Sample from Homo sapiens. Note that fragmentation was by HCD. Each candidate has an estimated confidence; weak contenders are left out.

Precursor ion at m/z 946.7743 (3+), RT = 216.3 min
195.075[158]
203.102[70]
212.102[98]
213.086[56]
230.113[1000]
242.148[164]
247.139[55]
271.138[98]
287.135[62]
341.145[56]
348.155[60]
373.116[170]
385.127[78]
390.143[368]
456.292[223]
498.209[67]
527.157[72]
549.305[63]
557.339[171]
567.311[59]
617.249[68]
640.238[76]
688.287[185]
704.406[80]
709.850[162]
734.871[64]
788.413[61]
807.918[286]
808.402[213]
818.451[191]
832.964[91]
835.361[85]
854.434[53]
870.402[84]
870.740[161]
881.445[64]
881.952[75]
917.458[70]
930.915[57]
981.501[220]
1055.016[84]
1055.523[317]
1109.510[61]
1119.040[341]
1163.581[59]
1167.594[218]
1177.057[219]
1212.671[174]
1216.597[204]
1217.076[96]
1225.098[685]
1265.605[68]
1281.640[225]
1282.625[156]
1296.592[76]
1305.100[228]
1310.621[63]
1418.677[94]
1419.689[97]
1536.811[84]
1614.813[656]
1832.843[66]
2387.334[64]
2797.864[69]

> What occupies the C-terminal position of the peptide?
Residue: arginine (R).

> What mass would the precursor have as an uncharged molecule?
By the relation M = (m/z − 1.00728) × 3, M is 2837.301 Da.

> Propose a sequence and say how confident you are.
TQC[Carbamidomethyl]PDGAFEAFPVHNWYNFTPLAR, 99%

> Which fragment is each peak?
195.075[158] unassigned
203.102[70] unassigned
212.102[98] b2-H2O
213.086[56] b2-NH3
230.113[1000] b2
242.148[164] unassigned
247.139[55] unassigned
271.138[98] unassigned
287.135[62] unassigned
341.145[56] internal-PDGA
348.155[60] internal-AFE
373.116[170] b3-NH3
385.127[78] unassigned
390.143[368] b3
456.292[223] y4
498.209[67] unassigned
527.157[72] unassigned
549.305[63] unassigned
557.339[171] y5
567.311[59] unassigned
617.249[68] unassigned
640.238[76] unassigned
688.287[185] unassigned
704.406[80] y6
709.850[162] y11^2+
734.871[64] unassigned
788.413[61] unassigned
807.918[286] y13^2+
808.402[213] unassigned
818.451[191] y7
832.964[91] unassigned
835.361[85] unassigned
854.434[53] unassigned
870.402[84] y22^3+
870.740[161] y22^3+ isotope
881.445[64] y14^2+
881.952[75] y14^2+ isotope
917.458[70] unassigned
930.915[57] unassigned
981.501[220] unassigned
1055.016[84] y17^2+
1055.523[317] unassigned
1109.510[61] unassigned
1119.040[341] y19^2+
1163.581[59] unassigned
1167.594[218] y9
1177.057[219] unassigned
1212.671[174] unassigned
1216.597[204] unassigned
1217.076[96] unassigned
1225.098[685] y21^2+
1265.605[68] unassigned
1281.640[225] y10
1282.625[156] unassigned
1296.592[76] y22-NH3^2+
1305.100[228] y22^2+
1310.621[63] unassigned
1418.677[94] y11
1419.689[97] y11 isotope
1536.811[84] unassigned
1614.813[656] y13
1832.843[66] unassigned
2387.334[64] unassigned
2797.864[69] unassigned